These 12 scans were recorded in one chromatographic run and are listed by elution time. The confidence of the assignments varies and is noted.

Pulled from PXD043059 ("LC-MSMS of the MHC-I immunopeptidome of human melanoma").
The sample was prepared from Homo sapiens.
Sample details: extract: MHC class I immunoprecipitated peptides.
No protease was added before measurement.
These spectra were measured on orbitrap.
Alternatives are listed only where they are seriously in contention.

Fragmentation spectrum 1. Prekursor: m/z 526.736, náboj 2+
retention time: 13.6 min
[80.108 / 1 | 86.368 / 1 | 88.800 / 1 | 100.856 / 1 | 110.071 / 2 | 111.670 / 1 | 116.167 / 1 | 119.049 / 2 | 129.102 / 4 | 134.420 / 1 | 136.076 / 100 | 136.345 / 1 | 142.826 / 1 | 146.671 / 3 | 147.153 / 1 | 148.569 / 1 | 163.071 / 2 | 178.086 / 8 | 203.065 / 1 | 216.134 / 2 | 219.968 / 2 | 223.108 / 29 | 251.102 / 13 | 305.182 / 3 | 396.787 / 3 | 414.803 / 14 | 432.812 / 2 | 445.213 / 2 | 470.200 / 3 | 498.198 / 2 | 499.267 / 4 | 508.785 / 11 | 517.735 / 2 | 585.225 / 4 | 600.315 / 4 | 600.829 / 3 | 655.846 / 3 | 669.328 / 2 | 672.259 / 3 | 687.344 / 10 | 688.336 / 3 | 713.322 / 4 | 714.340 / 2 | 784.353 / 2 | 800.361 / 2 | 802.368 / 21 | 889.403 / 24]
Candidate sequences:
1. YSDSTGHSKA [0.99]
Molecular formula: C43H65N13O18; Neutral mass: 1051.457 Da
Assigned peaks: 305.182 (y3); 499.267 (y5); 600.315 (y6); 687.344 (y7); 802.368 (y8); 889.403 (y9); 445.213 (y9^2+); 251.102 (b2); 669.328 (y7-H2O); 784.353 (y8-H2O); 223.108 (a2); 517.735 (parent-H2O^2+); 203.065 (int SD); 216.134 (int SK); 110.071 (immonium H); 136.076 (immonium Y)

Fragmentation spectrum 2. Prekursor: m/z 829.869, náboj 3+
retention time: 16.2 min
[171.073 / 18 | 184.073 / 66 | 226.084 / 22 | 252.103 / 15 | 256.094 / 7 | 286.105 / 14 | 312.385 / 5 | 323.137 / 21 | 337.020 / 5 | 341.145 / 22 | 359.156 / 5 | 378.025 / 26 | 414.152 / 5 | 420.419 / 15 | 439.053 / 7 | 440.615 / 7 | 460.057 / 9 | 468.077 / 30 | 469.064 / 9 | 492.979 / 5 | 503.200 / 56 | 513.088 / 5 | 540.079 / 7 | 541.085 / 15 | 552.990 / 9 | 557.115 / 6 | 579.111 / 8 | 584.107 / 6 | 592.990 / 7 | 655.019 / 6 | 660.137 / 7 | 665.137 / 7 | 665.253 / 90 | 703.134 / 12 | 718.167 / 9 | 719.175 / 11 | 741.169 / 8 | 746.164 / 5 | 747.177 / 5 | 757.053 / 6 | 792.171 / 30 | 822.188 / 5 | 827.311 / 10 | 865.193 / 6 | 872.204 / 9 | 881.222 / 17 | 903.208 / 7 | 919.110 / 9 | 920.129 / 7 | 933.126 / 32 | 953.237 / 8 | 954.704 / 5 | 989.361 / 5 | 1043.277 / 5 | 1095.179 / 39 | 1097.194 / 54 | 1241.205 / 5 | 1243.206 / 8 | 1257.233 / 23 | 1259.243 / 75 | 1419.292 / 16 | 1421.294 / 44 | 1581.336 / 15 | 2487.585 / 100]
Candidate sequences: none found
Neutral mass: 2486.585 Da

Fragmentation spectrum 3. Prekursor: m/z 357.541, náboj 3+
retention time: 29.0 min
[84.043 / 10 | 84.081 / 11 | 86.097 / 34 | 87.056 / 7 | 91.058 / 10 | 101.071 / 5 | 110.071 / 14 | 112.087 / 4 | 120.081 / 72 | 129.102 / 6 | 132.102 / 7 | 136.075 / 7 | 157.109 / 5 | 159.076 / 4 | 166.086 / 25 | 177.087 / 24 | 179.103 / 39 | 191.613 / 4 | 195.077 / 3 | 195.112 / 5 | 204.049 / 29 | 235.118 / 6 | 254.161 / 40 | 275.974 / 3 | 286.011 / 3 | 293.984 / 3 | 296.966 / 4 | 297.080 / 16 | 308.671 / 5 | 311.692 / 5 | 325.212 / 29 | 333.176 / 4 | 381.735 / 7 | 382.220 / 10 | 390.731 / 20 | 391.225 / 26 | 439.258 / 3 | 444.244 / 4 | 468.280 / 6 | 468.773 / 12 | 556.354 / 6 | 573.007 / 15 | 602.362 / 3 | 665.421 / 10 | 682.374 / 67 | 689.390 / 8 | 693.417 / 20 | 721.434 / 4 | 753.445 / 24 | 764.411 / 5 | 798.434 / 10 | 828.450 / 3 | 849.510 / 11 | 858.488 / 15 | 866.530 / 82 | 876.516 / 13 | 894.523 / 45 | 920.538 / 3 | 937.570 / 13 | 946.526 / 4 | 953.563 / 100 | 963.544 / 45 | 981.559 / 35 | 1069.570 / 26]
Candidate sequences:
1. RPQSGRVLSA [0.99]
Molecular formula: C44H79N17O14; Neutral mass: 1069.601 Da
Assigned peaks: 177.087 (y2); 602.362 (y6); 689.390 (y7); 254.161 (b2); 382.220 (b3); 191.613 (b3^2+); 682.374 (b6); 391.225 (b7^2+); 894.523 (b8); 981.559 (b9); 159.076 (y2-H2O); 333.176 (b6-NH3^2+); 764.411 (b7-NH3); 876.516 (b8-H2O); 439.258 (b8-NH3^2+); 963.544 (b9-H2O); 866.530 (a8); 953.563 (a9); 84.043 (immonium Q-NH3); 86.097 (immonium L/I); 101.071 (immonium Q); 112.087 (immonium R-NH3)

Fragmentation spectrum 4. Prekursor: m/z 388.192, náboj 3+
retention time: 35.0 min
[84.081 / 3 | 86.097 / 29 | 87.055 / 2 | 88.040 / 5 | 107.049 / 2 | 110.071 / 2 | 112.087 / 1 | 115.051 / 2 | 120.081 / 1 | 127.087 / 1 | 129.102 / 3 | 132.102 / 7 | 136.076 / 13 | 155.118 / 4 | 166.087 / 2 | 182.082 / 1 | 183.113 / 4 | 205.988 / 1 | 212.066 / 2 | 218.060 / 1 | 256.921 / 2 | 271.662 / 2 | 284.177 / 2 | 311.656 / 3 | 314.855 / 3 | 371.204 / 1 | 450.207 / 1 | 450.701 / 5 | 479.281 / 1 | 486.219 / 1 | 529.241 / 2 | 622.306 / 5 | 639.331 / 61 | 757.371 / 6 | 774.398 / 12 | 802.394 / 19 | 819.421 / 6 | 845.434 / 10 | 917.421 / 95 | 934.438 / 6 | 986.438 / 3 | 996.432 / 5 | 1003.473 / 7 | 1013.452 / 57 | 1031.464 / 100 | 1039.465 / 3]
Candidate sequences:
1. GPRRGDYDNL [0.90]
Molecular formula: C48H75N17O17; Neutral mass: 1161.554 Da
Assigned peaks: 132.102 (y1); 639.331 (b6); 802.394 (b7); 917.421 (b8); 1031.464 (b9); 622.306 (b6-NH3); 311.656 (b6-NH3^2+); 450.207 (b8-H2O^2+); 450.701 (b8-NH3^2+); 1013.452 (b9-H2O); 127.087 (a2); 774.398 (a7); 1003.473 (a9); 86.097 (immonium L/I); 87.055 (immonium N); 88.040 (immonium D); 112.087 (immonium R-NH3); 136.076 (immonium Y)

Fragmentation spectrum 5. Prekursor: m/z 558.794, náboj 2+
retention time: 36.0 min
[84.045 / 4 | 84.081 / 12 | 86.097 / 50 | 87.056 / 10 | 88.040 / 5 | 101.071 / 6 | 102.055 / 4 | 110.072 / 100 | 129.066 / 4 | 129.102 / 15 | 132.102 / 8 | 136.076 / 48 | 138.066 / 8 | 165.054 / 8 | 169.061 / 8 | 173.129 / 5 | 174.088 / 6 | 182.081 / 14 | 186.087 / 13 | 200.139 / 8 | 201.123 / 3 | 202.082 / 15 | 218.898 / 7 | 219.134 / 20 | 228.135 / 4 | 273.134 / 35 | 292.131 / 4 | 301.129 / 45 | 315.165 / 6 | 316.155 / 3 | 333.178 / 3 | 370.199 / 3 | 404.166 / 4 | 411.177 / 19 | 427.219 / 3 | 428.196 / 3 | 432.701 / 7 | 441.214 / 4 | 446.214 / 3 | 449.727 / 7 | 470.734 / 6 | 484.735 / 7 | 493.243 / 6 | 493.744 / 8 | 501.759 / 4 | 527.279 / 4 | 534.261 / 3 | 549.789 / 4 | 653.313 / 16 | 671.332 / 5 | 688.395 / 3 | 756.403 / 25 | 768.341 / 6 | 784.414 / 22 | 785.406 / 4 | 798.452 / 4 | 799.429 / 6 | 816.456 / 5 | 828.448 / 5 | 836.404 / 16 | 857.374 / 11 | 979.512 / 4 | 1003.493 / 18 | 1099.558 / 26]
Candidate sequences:
1. HYQKNINSL [0.99]
Molecular formula: C49H77N15O15; Neutral mass: 1115.573 Da
Assigned peaks: 132.102 (y1); 219.134 (y2); 333.178 (y3); 688.395 (y6); 816.456 (y7); 979.512 (y8); 301.129 (b2); 671.332 (b5); 784.414 (b6); 449.727 (b7^2+); 493.243 (b8^2+); 201.123 (y2-H2O); 315.165 (y3-H2O); 316.155 (y3-NH3); 798.452 (y7-H2O); 799.429 (y7-NH3); 411.177 (b3-H2O); 653.313 (b5-H2O); 441.214 (b7-NH3^2+); 484.735 (b8-NH3^2+); 273.134 (a2); 549.789 (parent-H2O^2+); 174.088 (int NS-CO); 200.139 (int NI-CO); 202.082 (int NS); 228.135 (int NI); 84.045 (immonium Q-NH3); 84.081 (immonium K-NH3); 86.097 (immonium L/I); 87.056 (immonium N); 101.071 (immonium Q); 110.072 (immonium H); 136.076 (immonium Y)

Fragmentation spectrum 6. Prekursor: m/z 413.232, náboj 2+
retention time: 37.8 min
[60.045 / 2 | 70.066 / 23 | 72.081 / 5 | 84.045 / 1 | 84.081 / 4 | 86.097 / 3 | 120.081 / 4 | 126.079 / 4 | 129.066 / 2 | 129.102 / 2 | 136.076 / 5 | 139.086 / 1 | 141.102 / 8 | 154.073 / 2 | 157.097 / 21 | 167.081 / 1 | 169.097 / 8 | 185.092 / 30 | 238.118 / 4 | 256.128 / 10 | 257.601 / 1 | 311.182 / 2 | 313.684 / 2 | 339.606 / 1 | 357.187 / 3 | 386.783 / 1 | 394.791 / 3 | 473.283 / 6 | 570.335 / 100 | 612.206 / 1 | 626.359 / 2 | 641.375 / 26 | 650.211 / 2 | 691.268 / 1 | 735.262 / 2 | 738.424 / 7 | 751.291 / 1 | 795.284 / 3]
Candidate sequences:
1. SPAPGRLGA [0.85]
2. SPAPQGRL [0.05]
The fragments do not clearly separate these candidates.
Molecular formula: C35H60N12O11; Neutral mass: 824.449 Da
Assigned peaks, assuming the first: 473.283 (y5); 570.335 (y6); 641.375 (y7); 738.424 (y8); 185.092 (b2); 256.128 (b3); 129.066 (y2-H2O); 167.081 (b2-H2O); 238.118 (b3-H2O); 60.045 (a1); 157.097 (a2); 141.102 (int PA-CO); 169.097 (int PA); 311.182 (int PGR); 70.066 (immonium P); 86.097 (immonium L/I)

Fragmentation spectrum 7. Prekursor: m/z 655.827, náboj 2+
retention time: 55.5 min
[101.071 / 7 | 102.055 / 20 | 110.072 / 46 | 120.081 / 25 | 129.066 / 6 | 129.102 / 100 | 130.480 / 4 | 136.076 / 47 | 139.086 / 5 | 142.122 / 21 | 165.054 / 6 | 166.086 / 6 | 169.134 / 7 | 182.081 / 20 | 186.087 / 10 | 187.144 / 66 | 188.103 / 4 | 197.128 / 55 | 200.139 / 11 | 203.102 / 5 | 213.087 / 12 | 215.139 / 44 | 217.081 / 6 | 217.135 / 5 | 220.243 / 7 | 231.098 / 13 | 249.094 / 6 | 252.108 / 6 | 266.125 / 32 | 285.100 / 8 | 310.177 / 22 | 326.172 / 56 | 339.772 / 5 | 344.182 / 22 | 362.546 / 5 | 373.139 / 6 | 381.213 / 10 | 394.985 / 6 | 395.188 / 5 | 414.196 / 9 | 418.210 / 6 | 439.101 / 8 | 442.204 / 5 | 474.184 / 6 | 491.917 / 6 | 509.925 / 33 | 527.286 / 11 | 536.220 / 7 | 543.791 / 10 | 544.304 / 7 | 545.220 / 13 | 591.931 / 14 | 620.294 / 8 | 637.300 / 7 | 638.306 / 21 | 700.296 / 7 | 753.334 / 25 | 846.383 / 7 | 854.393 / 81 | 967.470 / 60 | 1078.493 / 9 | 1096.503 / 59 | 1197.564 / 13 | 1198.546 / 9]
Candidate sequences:
1. LTELTDEQAKY [0.99]
Molecular formula: C57H91N13O22; Neutral mass: 1309.639 Da
Assigned peaks: 182.081 (y1); 310.177 (y2); 381.213 (y3); 638.306 (y5); 753.334 (y6); 854.393 (y7); 967.470 (y8); 1096.503 (y9); 1197.564 (y10); 215.139 (b2); 344.182 (b3); 620.294 (y5-H2O); 1078.493 (y9-H2O); 197.128 (b2-H2O); 326.172 (b3-H2O); 187.144 (a2); 200.139 (int AK); 203.102 (int TE-CO); 213.087 (int TE-H2O); 217.081 (int TD); 231.098 (int TE); 474.184 (int TDEQ); 101.071 (immonium Q); 102.055 (immonium E); 136.076 (immonium Y)

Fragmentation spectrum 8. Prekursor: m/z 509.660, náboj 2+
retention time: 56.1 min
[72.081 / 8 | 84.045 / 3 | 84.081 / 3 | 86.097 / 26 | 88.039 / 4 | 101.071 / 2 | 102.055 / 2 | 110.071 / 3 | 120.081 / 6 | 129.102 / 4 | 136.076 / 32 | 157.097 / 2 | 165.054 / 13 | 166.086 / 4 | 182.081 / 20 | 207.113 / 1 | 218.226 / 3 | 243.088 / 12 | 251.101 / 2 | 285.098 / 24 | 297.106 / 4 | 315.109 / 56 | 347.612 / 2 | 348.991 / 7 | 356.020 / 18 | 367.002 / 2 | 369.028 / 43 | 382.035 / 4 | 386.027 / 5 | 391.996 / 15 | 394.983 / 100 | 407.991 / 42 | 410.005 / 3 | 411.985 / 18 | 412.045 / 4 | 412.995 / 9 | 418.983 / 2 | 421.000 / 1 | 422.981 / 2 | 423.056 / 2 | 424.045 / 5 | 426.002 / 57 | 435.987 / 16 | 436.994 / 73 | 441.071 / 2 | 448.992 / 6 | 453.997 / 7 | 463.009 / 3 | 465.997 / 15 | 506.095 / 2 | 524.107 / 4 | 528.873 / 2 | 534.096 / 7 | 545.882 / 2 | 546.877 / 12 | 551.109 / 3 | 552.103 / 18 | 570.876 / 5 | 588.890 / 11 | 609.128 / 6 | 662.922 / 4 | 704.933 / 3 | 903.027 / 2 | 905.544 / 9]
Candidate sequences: no confident match
Neutral mass: 1017.305 Da

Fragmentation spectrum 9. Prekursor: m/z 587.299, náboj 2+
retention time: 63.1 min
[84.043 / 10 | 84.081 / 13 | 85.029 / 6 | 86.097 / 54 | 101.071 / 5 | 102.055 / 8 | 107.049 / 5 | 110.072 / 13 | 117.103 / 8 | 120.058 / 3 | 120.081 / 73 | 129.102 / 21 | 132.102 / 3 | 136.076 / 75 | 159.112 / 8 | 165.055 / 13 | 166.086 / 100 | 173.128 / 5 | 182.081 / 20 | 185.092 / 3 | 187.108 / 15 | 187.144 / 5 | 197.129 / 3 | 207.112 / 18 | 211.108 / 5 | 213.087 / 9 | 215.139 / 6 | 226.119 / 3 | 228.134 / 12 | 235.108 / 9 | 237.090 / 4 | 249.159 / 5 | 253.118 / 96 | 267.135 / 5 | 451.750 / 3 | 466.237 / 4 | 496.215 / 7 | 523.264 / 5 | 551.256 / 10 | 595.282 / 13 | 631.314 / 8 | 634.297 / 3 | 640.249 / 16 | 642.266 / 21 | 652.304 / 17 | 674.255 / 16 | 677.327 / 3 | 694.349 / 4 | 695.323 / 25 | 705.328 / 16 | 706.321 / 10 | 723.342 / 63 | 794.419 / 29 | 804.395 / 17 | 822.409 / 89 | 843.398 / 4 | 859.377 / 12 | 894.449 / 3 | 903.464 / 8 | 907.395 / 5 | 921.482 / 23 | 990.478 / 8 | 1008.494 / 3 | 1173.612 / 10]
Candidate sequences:
1. VQEGHTAVVSF [0.98]
Molecular formula: C52H80N14O17; Neutral mass: 1172.583 Da
Assigned peaks: 166.086 (y1); 253.118 (y2); 228.134 (b2); 551.256 (b5); 652.304 (b6); 723.342 (b7); 822.409 (b8); 921.482 (b9); 235.108 (y2-H2O); 211.108 (b2-NH3); 634.297 (b6-H2O); 705.328 (b7-H2O); 706.321 (b7-NH3); 804.395 (b8-H2O); 903.464 (b9-H2O); 523.264 (a5); 794.419 (a8); 159.112 (int VS-CO); 187.108 (int VS); 84.043 (immonium E-H2O); 101.071 (immonium Q); 102.055 (immonium E); 110.072 (immonium H); 120.081 (immonium F)

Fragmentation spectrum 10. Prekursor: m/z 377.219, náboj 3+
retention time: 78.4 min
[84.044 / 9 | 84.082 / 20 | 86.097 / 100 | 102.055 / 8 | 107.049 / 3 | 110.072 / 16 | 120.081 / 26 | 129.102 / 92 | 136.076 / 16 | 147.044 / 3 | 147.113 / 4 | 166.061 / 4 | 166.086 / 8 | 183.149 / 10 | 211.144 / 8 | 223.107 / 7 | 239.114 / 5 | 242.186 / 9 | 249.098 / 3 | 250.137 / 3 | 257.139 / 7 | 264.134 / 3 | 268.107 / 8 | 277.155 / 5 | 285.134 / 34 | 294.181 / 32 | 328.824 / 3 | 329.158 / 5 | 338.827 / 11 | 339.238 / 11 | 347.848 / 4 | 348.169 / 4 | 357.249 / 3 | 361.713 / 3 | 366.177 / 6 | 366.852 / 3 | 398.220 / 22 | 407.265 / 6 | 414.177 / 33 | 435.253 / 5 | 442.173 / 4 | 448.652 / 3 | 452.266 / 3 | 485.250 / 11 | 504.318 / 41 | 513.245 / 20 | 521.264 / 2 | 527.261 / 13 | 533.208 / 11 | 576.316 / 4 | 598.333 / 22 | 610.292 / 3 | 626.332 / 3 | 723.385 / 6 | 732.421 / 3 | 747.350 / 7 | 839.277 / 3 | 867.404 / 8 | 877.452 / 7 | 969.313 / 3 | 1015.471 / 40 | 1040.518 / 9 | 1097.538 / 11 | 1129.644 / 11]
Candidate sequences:
1. IFHEVPLKF [0.99]
Molecular formula: C57H84N12O12; Neutral mass: 1128.635 Da
Assigned peaks: 166.086 (y1); 294.181 (y2); 407.265 (y3); 504.318 (y4); 732.421 (y6); 435.253 (y7^2+); 398.220 (b3); 527.261 (b4); 264.134 (b4^2+); 626.332 (b5); 723.385 (b6); 277.155 (y2-NH3); 598.333 (a5); 1129.644 (parent); 339.238 (int PLK); 348.169 (int HEV-H2O); 366.177 (int HEV); 414.177 (int FHE); 513.245 (int FHEV); 84.044 (immonium E-H2O); 84.082 (immonium K-NH3); 86.097 (immonium L/I); 102.055 (immonium E); 110.072 (immonium H); 120.081 (immonium F)

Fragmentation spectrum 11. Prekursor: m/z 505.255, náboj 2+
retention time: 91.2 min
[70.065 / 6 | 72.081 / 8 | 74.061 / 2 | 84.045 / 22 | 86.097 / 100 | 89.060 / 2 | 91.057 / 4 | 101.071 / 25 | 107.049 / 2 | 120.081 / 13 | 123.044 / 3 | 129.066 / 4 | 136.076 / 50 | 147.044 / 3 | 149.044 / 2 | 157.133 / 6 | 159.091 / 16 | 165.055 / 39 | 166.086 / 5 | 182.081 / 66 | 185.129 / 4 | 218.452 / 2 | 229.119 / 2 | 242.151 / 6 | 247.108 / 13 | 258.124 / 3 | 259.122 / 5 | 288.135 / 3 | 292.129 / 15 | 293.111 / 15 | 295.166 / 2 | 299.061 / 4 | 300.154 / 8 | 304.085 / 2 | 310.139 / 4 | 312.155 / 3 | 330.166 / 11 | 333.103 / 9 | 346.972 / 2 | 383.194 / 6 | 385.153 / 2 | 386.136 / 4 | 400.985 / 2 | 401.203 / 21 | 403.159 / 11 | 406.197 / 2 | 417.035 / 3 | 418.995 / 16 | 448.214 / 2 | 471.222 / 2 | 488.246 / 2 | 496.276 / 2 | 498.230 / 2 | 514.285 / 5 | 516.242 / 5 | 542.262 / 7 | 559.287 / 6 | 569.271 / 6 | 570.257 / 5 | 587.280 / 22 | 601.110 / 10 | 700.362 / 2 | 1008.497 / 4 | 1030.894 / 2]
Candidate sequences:
1. WTDLALQY [0.95]
Molecular formula: C48H68N10O14; Neutral mass: 1008.495 Da
Assigned peaks: 182.081 (y1); 310.139 (y2); 288.135 (b2); 403.159 (b3); 516.242 (b4); 587.280 (b5); 700.362 (b6); 292.129 (y2-H2O); 293.111 (y2-NH3); 406.197 (y3-NH3); 385.153 (b3-H2O); 498.230 (b4-H2O); 569.271 (b5-H2O); 488.246 (a4); 559.287 (a5); 157.133 (int LA-CO); 185.129 (int LA); 229.119 (int DL); 242.151 (int LQ); 300.154 (int DLA); 312.155 (int TDL-H2O); 330.166 (int TDL); 401.203 (int TDLA); 74.061 (immonium T); 84.045 (immonium Q-NH3); 86.097 (immonium L/I); 101.071 (immonium Q); 136.076 (immonium Y); 159.091 (immonium W)

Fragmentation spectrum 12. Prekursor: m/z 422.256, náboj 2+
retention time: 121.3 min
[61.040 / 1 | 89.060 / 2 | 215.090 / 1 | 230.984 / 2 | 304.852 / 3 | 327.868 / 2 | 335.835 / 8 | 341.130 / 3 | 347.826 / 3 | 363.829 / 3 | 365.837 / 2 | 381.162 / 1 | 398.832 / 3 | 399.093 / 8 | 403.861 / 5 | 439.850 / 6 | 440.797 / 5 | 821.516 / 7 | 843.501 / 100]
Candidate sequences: no reliable match
Neutral mass: 842.497 Da